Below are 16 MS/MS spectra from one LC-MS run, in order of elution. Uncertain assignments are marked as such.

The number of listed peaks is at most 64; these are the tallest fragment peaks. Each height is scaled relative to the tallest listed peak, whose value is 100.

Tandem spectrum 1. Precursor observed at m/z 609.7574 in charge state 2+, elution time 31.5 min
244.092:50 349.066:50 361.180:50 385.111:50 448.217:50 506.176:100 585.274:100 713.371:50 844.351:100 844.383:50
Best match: MDQMQHSEGR
Conf.: 99%
Mass error: +7.0 ppm
Matched intensity: 62%
Matched peaks: internal DQ (244.092); y(3) (361.180); y(4) (448.217); b(4) (506.176); y(5) (585.274); y(7) (844.383)

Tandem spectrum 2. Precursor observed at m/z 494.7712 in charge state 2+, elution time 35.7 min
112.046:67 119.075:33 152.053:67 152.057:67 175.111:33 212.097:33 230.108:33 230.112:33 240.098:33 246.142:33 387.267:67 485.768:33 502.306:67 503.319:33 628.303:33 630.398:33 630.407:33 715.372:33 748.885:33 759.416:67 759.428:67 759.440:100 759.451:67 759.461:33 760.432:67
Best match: TQEKDIVR
Conf.: 98%
Mass error: -7.1 ppm
Matched intensity: 31%
Matched peaks: b(2) (230.112); y(3) (387.267); parent-H2O^2+ (485.768); y(4) (502.306); y(5) (630.398); b(6) (715.372); y(6) (759.440)

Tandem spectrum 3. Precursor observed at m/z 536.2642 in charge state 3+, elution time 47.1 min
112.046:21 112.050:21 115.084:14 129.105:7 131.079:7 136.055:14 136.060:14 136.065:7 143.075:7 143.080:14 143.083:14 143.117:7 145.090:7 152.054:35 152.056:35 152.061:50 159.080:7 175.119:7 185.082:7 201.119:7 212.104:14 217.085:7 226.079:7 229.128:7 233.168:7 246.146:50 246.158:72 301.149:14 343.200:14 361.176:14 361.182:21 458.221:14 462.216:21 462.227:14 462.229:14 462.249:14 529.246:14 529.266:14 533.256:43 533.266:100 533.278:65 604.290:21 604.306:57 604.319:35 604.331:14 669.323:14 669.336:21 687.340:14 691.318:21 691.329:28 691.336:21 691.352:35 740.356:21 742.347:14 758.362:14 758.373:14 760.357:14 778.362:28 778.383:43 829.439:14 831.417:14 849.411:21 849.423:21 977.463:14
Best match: AAVTDATGAASSAATDAR
Conf.: 99%
Mass error: +7.0 ppm
Matched intensity: 37%
Matched peaks: b(2) (143.080); y(1) (175.119); y(2)-NH3 (229.128); y(2) (246.158); internal ATGA (301.149); b(4) (343.200); y(3) (361.182); b(5) (458.221); y(4) (462.229); b(6) (529.266); y(5) (533.266); y(6) (604.306); b(8)-H2O (669.323); b(8) (687.340); y(7) (691.336); b(9)-H2O (740.356); b(9) (758.373); y(8)-H2O (760.357); y(8) (778.362); y(9) (849.411); y(11) (977.463)

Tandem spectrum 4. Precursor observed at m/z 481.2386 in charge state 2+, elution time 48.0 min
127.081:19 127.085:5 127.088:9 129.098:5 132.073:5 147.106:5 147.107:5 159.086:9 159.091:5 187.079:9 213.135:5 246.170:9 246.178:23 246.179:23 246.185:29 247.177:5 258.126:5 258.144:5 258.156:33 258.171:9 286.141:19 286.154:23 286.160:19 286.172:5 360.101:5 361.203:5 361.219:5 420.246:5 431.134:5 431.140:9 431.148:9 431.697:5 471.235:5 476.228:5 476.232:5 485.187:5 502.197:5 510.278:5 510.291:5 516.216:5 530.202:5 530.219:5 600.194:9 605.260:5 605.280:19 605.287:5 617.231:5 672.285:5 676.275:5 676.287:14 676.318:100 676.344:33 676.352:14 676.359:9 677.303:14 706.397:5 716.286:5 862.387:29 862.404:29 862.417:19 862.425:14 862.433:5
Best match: VWAEDDVK
Conf.: 99%
Mass error: +7.7 ppm
Matched intensity: 37%
Matched peaks: Imm-W (159.091); y(2) (246.179); a(2) (258.156); b(2) (286.154); internal EDD (360.101); y(3) (361.203); internal AEDD (431.140); y(7)^2+ (431.697); y(4) (476.232); y(5) (605.280); y(6) (676.318); b(6) (716.286); y(7) (862.387)

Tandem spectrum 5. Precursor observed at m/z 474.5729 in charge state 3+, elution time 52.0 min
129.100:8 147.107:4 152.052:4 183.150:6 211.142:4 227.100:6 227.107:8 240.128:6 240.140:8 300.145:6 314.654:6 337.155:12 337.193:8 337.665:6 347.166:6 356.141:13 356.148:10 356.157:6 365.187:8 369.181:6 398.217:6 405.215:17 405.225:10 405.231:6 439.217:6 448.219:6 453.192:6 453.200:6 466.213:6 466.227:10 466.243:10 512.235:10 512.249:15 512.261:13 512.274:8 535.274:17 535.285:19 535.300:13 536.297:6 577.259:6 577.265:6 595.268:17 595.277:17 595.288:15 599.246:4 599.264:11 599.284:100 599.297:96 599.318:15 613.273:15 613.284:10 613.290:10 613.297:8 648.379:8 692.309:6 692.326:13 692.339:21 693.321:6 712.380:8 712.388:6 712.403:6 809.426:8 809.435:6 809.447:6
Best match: EKPEEPLSFM(ox)AK
Conf.: 90%
Mass error: +4.3 ppm
Matched intensity: 34%
Matched peaks: y(5)^2+ (300.145); b(3)-H2O (337.193); internal PEE (356.148); y(3) (365.187); y(7)^2+ (405.215); internal PEEP (453.200); b(4)-H2O (466.227); y(4) (512.249); y(5)-CH4SO (535.285); b(5)-H2O (595.268); y(5) (599.284); b(5) (613.284); b(6)-H2O (692.326); b(6)-NH3 (693.321); y(6) (712.380); y(7) (809.426)

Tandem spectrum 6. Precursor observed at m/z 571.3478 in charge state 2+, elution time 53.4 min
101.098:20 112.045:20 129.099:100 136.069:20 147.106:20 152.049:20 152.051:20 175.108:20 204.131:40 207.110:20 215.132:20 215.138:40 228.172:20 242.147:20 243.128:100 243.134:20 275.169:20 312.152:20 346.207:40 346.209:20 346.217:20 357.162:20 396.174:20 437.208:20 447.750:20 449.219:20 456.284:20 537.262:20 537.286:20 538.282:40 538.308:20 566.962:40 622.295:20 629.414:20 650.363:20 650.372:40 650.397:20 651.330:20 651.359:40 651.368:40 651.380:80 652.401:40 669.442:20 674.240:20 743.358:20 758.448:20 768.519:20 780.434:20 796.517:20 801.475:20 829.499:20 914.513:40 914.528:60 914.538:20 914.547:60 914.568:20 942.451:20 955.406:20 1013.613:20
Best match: KVLDQLVAAGK
Conf.: 90%
Mass error: -4.9 ppm
Matched intensity: 12%
Matched peaks: y(2) (204.131); b(2) (228.172); y(3) (275.169); y(4) (346.209); b(4) (456.284); y(9) (914.528); y(10) (1013.613)

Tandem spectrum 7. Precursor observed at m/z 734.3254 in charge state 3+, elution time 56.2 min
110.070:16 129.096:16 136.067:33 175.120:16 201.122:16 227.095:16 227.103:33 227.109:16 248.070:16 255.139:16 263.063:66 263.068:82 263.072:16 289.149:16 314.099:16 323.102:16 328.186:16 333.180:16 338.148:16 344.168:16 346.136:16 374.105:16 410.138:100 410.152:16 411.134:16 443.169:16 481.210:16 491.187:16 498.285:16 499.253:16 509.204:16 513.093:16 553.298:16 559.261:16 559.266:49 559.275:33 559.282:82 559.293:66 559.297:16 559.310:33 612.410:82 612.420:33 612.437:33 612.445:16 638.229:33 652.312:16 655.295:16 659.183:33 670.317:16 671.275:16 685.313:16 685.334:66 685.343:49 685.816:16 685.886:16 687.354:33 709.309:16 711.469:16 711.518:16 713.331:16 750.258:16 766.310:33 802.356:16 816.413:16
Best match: DM(ox)FVEQPEYDDEQPETGR
Conf.: 90%
Mass error: +29.1 ppm
Matched intensity: 26%
Matched peaks: y(1) (175.120); b(2) (263.068); y(6)^2+ (344.168); b(3) (410.138); a(4) (481.210); b(4)-H2O (491.187); b(4) (509.204); y(5) (559.282); y(6)-NH3 (670.317); y(6) (687.354); y(12)-H2O^2+ (709.309); b(6) (766.310)

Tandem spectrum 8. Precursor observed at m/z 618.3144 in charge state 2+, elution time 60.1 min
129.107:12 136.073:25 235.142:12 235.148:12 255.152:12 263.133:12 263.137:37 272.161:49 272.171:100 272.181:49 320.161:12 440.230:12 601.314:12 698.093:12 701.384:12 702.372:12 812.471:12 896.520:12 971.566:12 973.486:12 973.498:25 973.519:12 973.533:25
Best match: VYGVDTLTDPR
Conf.: 90%
Mass error: -4.1 ppm
Matched intensity: 44%
Matched peaks: Imm-Y (136.073); a(2) (235.142); b(2) (263.137); y(2) (272.171); b(3) (320.161); y(6) (702.372); y(9) (973.498)

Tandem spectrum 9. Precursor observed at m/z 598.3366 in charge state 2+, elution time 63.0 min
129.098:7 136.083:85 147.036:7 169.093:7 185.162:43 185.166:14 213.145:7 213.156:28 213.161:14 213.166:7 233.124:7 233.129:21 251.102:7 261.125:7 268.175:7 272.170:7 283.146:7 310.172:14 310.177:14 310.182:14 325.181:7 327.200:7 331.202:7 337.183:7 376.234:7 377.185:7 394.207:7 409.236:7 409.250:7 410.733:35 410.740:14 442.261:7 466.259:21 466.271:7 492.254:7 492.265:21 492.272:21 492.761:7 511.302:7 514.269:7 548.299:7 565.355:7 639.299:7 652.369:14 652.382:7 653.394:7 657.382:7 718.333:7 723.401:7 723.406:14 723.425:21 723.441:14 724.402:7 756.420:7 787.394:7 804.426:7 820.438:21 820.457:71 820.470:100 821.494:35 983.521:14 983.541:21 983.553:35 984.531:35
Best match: VLYPASVGVYK
Conf.: 99%
Mass error: -5.2 ppm
Matched intensity: 22%
Matched peaks: a(2) (185.166); b(2) (213.161); y(2) (310.177); y(3) (409.250); y(8)^2+ (410.733); y(4) (466.271); y(9)^2+ (492.265); y(6) (652.369); y(7) (723.406); y(8) (820.457); y(9) (983.521)

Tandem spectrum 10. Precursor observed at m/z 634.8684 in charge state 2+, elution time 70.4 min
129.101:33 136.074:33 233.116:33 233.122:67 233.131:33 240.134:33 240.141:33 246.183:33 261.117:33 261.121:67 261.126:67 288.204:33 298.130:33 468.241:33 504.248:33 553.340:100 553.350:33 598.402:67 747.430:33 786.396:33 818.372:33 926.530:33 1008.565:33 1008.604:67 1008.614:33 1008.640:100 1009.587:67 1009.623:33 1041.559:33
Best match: YPPAEIPAALVK
Conf.: 90%
Mass error: +3.6 ppm
Matched intensity: 33%
Matched peaks: Imm-Y (136.074); a(2) (233.131); internal PAA (240.134); y(2) (246.183); b(2) (261.121); y(11)^2+ (553.340); y(6) (598.402); y(10) (1008.604)

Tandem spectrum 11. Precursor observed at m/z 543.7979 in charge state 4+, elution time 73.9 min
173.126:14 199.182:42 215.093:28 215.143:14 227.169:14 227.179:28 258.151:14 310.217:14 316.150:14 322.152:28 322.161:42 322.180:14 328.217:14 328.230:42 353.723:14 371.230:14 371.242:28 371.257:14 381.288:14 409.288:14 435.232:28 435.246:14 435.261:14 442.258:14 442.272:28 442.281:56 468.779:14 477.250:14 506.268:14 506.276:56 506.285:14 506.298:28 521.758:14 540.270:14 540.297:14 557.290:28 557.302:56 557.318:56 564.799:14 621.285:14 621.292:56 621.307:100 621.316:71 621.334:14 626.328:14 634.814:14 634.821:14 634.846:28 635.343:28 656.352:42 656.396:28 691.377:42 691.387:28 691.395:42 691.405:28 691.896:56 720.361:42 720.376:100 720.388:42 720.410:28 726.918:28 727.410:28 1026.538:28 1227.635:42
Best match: ILTVDKEHFANLAVDAIM(ox)R
Conf.: 99%
Mass error: +9.9 ppm
Matched intensity: 35%
Matched peaks: a(2) (199.182); b(2) (227.179); b(3)-H2O (310.217); internal TVD (316.150); y(2) (322.152); b(3) (328.217); y(3)-CH4SO (371.242); b(4)-H2O (409.288); y(3) (435.232); y(4) (506.276); y(5)-CH4SO (557.302); y(5) (621.307); b(11)-NH3^2+ (626.328); b(11)^2+ (634.846); b(11)^2+ 13C (635.343); b(12)^2+ (691.377); y(6) (720.376); y(7)-CH4SO (727.410)

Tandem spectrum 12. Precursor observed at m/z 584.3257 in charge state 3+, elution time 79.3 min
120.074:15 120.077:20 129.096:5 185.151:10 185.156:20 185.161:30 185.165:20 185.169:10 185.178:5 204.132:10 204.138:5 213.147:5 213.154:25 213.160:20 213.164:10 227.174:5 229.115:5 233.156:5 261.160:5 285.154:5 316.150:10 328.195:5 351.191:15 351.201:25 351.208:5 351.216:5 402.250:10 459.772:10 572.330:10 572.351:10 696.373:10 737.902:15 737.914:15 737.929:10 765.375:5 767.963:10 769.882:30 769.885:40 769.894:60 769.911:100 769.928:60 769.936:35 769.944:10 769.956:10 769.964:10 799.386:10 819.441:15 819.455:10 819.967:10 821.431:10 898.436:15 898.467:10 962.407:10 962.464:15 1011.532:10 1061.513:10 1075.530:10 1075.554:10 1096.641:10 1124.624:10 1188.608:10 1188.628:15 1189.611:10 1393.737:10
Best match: IVFIRPGM(ox)EDLIFGK
Conf.: 90%
Mass error: +3.7 ppm
Matched intensity: 23%
Matched peaks: a(2) (185.165); y(2) (204.132); b(2) (213.160); y(3) (351.201); y(12)^2+ (696.373); y(13)-CH4SO^2+ (737.902); y(13)^2+ (769.911); y(14)^2+ (819.441); y(7) (821.431)

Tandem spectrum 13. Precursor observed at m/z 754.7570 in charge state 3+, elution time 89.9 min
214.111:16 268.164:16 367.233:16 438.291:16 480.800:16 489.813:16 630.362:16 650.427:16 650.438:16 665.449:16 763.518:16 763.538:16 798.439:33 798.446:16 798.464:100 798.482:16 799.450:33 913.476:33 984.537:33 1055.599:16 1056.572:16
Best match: VPAVVALLGTGASAAADPAAAEALR
Conf.: 90%
Mass error: +5.0 ppm
Matched intensity: 27%
Matched peaks: b(3) (268.164); b(4) (367.233); y(6) (630.362); b(7) (650.427); b(8) (763.518); y(8) (798.446); y(9) (913.476)

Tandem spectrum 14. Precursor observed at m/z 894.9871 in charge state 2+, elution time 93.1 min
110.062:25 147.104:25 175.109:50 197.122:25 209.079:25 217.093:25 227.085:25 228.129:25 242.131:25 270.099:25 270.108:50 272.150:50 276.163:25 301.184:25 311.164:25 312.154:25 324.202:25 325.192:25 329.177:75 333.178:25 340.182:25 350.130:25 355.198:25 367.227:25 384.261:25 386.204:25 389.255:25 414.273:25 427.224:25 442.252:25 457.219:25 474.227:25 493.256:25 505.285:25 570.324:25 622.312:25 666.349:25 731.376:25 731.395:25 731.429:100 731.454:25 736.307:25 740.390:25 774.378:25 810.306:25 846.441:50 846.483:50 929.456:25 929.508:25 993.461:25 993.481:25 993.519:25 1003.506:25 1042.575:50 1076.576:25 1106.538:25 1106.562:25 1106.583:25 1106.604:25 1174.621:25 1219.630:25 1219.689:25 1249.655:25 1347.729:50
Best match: SAIGIGALLM(ox)DGLGDTIR
Conf.: 90%
Mass error: +8.1 ppm
Matched intensity: 16%
Matched peaks: a(4) (301.184); b(4) (329.177); y(3) (389.255); b(7) (570.324); y(7) (731.395); y(8) (846.441); y(9) (993.461); y(10) (1106.562); y(11) (1219.630)

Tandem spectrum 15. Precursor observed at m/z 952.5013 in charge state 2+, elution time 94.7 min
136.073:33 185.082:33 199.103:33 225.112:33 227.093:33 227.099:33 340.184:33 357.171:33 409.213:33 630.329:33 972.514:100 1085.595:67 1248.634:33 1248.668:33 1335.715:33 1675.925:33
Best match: QTPELSYLQDVLNEVR
Conf.: 90%
Mass error: +10.2 ppm
Matched intensity: 42%
Matched peaks: internal PEL (340.184); y(8) (972.514); y(9) (1085.595); y(10) (1248.668); y(11) (1335.715)

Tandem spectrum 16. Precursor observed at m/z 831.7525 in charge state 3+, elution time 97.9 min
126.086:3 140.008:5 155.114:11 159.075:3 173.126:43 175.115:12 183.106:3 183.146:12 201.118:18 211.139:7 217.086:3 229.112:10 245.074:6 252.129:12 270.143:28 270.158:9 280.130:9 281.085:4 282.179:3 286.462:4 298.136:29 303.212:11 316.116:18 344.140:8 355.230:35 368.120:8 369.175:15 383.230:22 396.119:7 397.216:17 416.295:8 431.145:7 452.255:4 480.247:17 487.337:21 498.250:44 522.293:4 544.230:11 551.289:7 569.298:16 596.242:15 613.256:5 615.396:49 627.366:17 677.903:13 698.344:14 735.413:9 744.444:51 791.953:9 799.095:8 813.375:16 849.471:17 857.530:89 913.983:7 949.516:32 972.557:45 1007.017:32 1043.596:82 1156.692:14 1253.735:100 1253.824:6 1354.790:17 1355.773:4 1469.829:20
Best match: SLS(ph)LDAEDLDTPIADLEQALKR
Conf.: 60%
Could also be: S(ph)LSLDAEDLDTPIADLEQALKR - 40%
The site of the modification is ambiguous.
Matched peaks, taking the likeliest candidate: a(2) (173.126); internal DT (217.086); b(3)-H3PO4 (270.143); y(2) (303.212); internal DAE (316.116); b(3) (368.120); b(4)-H3PO4 (383.230); internal S(ph)LD (396.119); internal PIAD (397.216); y(3) (416.295); internal DAED (431.145); y(4) (487.337); b(5)-H3PO4 (498.250); y(9)^2+ (522.293); b(6)-H3PO4 (569.298); b(5) (596.242); y(5) (615.396); y(11)^2+ (627.366); y(12)^2+ (677.903); b(7)-H3PO4 (698.344); y(13)^2+ (735.413); y(6) (744.444); y(14)^2+ (791.953); parent-H3PO4^3+ (799.095); b(8)-H3PO4 (813.375); y(15)^2+ (849.471); y(7) (857.530); y(16)^2+ (913.983); y(17)^2+ (949.516); y(8) (972.557); y(18)^2+ (1007.017); y(9) (1043.596); y(10) (1156.692); y(11) (1253.735); y(12) (1354.790); y(13) (1469.829)

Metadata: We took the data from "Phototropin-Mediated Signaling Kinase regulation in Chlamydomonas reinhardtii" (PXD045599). organism=Chlamydomonas reinhardtii. Digestion was done with trypsin. The instrument used was TripleTOF 5600.